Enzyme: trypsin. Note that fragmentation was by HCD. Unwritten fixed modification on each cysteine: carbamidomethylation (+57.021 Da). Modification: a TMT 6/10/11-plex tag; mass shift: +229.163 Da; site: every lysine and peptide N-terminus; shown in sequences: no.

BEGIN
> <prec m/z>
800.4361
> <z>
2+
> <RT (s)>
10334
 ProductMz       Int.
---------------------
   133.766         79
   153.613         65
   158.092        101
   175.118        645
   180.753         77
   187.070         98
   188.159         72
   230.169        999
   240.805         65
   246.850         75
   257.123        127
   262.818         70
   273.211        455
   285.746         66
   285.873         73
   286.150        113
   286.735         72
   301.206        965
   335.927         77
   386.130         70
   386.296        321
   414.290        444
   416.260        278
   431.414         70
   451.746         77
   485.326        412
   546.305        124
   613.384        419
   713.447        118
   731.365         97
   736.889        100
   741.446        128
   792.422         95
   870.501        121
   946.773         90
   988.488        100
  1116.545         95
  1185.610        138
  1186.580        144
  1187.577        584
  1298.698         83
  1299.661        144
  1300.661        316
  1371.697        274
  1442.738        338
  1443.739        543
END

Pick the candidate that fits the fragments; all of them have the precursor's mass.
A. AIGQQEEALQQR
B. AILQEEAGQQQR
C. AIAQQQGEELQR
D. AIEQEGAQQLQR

The answer is C. Matching the b and y ions to the spectrum gives 5 for A, 5 for B, 10 for C and 6 for D.

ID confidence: 0.99
Ion assignments: 175.118 (y1+), 416.260 (y3+), 731.365 (y6+), 1186.580 (y10+), 1299.661 (y11+), 301.206 (b1+), 414.290 (b2+), 485.326 (b3+), 613.384 (b4+), 741.446 (b5+), 158.092 (y1-NH3+), 286.150 (y2-NH3+), 273.211 (a1+), 386.296 (a2+), 713.447 (a5+), 187.070 (int(GE)), 257.123 (int(QQ)), 230.169 (tag ion)